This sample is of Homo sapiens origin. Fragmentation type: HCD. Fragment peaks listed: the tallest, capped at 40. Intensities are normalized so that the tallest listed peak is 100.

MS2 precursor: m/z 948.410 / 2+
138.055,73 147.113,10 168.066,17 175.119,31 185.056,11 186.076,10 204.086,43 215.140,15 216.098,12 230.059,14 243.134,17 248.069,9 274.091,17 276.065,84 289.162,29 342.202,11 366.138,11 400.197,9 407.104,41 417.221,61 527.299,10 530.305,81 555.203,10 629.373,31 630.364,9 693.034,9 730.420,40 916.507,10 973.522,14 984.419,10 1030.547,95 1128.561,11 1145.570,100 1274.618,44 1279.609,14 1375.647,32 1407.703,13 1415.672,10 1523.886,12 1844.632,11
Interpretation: C[Carbamidomethyl]DMNTEN[Deamidated]GGWTVIQNR
ID confidence: high
Close rivals: n/a
PTMs: carbamidomethylation on C1 and deamidation on N7; Monoisotopic mass: 1894.7938 Da; Protein: Fibrinogen beta chain (FGB, P02675); Residues: 270-285; Organism: Homo sapiens; Neutral mass: 1894.805 Da; Order not shown by the fragments: C1-D2, N4-T5
Interpreted peaks: 175.119 -> y_1, 216.098 -> int(NT), 248.069 -> a_2, 276.065 -> b_2, 289.162 -> y_2, 400.197 -> y_3-NH3, 407.104 -> b_3, 417.221 -> y_3, 530.305 -> y_4, 629.373 -> y_5, 730.420 -> y_6, 916.507 -> y_7, 973.522 -> y_8, 1030.547 -> y_9, 1145.570 -> y_10, 1274.618 -> y_11